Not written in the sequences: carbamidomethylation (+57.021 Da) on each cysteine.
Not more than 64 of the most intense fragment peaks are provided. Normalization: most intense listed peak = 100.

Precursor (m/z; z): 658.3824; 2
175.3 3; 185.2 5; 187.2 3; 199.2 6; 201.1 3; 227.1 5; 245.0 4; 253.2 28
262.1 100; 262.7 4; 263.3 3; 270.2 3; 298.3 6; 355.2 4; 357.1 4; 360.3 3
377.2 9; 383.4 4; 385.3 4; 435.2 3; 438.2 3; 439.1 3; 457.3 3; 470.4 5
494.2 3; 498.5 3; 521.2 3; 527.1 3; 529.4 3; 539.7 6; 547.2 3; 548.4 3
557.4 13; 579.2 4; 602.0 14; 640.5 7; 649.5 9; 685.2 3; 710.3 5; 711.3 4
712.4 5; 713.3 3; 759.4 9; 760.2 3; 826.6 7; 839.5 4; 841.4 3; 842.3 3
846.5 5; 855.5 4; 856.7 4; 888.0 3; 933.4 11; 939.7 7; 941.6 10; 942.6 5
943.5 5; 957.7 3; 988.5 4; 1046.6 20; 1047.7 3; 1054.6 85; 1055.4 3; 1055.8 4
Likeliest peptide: LRLSVSGLDLGSV
Confidence in the match: 98%
Could also be: nothing close
Mods: none
Precursor mass error: -0.4 ppm
Bonds covered: 7 of 12
Cleavage: one end was not made by the enzyme
Explained peaks: 187.2 -> y2-18, 253.2 -> b2-17, 262.1 -> y3, 270.2 -> b2, 355.2 -> a3, 383.4 -> b3, 470.4 -> b4, 602.0 -> y12(2+), 649.5 -> precursor-18(2+), 826.6 -> b8, 846.5 -> y9, 933.4 -> y10, 941.6 -> b9, 942.6 -> b9 iso1, 1046.6 -> y11, 1047.7 -> y11 iso1, 1054.6 -> b10

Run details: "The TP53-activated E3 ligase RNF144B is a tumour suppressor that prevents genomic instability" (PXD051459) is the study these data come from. This sample is of Mus musculus origin. The study asks which proteins the TP53 target E3 ubiquitin ligase RNF144B controls during suppression of transformation. Oncogene-expressing (E1A and HRas G12V) mouse embryonic fibroblasts carrying a control shRNA against Renilla luciferase or an shRNA against Rnf144b were compared by label-free steady-state proteomics in three biological replicates each. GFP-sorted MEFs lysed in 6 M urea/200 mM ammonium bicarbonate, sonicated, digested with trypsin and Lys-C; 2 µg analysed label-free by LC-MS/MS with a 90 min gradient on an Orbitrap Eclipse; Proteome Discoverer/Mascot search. The sample: material: oncogene-expressing (E1A, HRas G12V) mouse embryonic fibroblasts; genotype: Rnf144b knockdown (shRNA); medium: DMEM with 10% FBS. Cleavage enzyme: trypsin. The spectra come from Orbitrap Eclipse, and fragmentation was by HCD. Fragment masses are of low resolution, good to about 0.5 m/z.